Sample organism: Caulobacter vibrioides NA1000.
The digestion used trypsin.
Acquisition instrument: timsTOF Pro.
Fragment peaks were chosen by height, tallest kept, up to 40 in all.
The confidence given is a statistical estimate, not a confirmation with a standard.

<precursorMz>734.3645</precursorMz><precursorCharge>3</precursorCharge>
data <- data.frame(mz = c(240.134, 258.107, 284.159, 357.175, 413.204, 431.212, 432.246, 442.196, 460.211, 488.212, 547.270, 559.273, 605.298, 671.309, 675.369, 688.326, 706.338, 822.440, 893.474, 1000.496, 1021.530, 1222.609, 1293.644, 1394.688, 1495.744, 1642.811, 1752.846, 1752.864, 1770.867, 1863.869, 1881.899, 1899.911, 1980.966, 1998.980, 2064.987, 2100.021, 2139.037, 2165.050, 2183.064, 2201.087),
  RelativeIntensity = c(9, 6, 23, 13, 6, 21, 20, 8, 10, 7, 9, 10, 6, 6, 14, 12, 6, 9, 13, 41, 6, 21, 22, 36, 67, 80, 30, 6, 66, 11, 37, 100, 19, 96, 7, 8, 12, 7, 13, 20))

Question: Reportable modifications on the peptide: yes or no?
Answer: None to report.

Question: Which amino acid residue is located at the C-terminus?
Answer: Lysine, symbol K.

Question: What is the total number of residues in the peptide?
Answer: Residues: 20.

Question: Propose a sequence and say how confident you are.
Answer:
#1 TTVEQFTTASNQAFKDGVEK (0.99)

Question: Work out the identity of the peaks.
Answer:
internal EQ 258.11
b3-H2O+ 284.16
internal VEQ 357.18
b4-H2O+ 413.20
b4+ 431.21
y4+ 432.25
y5+ 547.27
b5+ 559.27
y6+ 675.37
b6-H2O+ 688.33
b6+ 706.34
y7+ 822.44
y8+ 893.47
y9+ 1021.53
y11+ 1222.61
y12+ 1293.64
y13+ 1394.69
y14+ 1495.74
y15+ 1642.81
y16-H2O+ 1752.86
y16+ 1770.87
y17-H2O+ 1881.90
y17+ 1899.91
y18-H2O+ 1980.97
y18+ 1998.98
y19+ 2100.02
precursor+ 2201.09